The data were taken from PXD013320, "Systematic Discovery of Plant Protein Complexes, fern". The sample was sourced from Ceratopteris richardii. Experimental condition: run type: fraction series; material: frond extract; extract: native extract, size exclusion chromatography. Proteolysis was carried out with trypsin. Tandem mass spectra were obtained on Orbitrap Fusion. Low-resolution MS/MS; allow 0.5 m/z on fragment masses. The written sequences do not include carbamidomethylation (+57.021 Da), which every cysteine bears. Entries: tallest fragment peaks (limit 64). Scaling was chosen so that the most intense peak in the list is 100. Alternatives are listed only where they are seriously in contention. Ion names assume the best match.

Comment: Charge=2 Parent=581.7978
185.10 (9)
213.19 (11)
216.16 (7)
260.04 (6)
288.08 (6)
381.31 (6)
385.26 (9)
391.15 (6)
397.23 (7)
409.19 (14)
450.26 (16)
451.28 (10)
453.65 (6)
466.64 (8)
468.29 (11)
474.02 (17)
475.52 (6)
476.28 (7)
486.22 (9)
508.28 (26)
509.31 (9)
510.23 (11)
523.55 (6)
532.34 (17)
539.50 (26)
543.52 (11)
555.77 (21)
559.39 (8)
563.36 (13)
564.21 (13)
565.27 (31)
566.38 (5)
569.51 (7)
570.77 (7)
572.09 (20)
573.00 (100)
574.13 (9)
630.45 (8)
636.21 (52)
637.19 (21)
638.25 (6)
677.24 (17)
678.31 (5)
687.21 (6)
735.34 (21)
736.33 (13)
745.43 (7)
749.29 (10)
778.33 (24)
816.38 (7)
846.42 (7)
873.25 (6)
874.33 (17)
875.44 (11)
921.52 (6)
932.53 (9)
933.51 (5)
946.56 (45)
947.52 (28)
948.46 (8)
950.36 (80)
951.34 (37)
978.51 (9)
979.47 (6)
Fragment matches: 476.28 y4, 563.36 y5, 677.24 y7, 778.33 y8, 950.36 y10, 532.34 y11++, 213.19 b2, 385.26 b4, 486.22 b5, 687.21 b8, 468.29 b5-H2O, 185.10 a2, 573.00 precursor-H2O++, 678.31 y7 M+1, 951.34 y10 M+1
Ranked matches:
1. VIGDTGGSMLGR 99%
Mods: none
Formula: C47H83N15O17S
Error: -0.1 ppm
Backbone bonds with an ion: 6 of 11
Source protein: Clp R domain-containing protein (KP509_07G005700, A0A8T2UE36)
Residues: 175-186
Neutral mass: 1161.581 Da
Order not fixed by the main ion series: G3-D4, M9-R12